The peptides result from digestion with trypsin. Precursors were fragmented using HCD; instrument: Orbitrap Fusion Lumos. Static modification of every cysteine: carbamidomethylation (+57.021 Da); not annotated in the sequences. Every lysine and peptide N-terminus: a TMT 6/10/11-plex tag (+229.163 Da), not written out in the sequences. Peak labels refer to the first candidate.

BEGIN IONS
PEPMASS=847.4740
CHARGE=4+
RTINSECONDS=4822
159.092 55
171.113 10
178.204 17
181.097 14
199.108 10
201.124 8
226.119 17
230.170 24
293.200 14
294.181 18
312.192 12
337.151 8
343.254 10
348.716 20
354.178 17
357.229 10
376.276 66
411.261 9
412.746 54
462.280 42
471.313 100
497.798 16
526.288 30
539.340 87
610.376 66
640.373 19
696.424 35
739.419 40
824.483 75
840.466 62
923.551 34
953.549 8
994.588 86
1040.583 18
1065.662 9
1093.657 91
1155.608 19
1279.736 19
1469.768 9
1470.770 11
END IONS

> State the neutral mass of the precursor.
3385.867 Da, which is the difference m/z − 1.00728 multiplied by 4.

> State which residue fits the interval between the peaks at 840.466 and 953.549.
The gap comes to 113.083. The residue that fits is leucine or isoleucine (L/I), residue mass 113.084.

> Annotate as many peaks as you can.
376.276 y1
539.340 y2
610.376 y3
739.419 y4
840.466 y5
953.549 y6
1040.583 y7
1155.608 y8
1469.768 y11
343.254 b1
471.313 b2
696.424 b4
824.483 b5
923.551 b6
994.588 b7
1093.657 b8
1279.736 b9
1065.662 a8
171.113 internal VA
181.097 internal PT-H2O
199.108 internal PT
201.124 internal SL
226.119 internal QP
294.181 internal PTL-H2O
312.192 internal PTL
354.178 internal QPQ
411.261 internal PTLV
526.288 internal PTLVD
159.092 imm(W)
230.170 intact tag
1470.770 y11 M+1

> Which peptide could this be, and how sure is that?
- IQPQQVAVWPTLVDINSLDSLTEAYK (high)